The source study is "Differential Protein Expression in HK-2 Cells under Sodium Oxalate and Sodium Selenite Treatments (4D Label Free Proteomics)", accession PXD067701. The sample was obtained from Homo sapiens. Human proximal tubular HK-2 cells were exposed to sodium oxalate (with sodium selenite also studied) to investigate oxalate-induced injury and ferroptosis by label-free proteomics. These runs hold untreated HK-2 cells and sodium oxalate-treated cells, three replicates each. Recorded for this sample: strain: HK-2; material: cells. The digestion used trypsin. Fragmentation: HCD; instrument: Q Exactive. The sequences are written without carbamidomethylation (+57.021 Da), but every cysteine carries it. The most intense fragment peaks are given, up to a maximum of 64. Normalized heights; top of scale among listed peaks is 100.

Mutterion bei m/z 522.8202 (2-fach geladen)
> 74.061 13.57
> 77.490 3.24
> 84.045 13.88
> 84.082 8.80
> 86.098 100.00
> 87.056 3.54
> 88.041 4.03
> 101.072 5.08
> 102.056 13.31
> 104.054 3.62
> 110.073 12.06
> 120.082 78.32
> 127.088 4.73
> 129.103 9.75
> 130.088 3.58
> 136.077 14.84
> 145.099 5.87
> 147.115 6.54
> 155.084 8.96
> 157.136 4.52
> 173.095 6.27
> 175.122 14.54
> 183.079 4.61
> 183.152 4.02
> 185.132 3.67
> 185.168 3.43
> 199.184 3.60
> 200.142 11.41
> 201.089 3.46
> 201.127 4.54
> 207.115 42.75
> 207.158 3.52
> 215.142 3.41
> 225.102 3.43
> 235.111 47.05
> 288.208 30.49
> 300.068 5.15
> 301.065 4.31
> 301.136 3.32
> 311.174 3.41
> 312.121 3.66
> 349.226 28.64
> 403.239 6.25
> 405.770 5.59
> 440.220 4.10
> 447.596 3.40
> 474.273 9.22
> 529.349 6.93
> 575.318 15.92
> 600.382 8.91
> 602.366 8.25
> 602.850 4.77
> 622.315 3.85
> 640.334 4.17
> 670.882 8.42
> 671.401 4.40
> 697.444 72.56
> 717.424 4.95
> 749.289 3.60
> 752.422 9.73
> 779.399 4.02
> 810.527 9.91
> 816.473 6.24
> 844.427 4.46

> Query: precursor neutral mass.
It comes to 1043.626 Da, via (m/z − 1.00728) × 2.

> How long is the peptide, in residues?
9 residues in total.

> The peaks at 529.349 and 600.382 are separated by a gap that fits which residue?
The distance between the peaks is 71.033, which fits the residue mass of alanine (A), 71.037.

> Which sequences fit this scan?
SFLPAQLLR
Assignment confidence: 99%

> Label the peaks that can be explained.
immonium Q-NH3 (84.045) | immonium L/I (86.098) | immonium Q (101.072) | immonium F (120.082) | y_1+ (175.122) | a_2+ (207.115) | b_2+ (235.111) | y_2+ (288.208) | y_6++ (349.226) | y_7++ (405.770) | y_4+ (529.349) | y_5+ (600.382) | y_6+ (697.444) | y_7+ (810.527)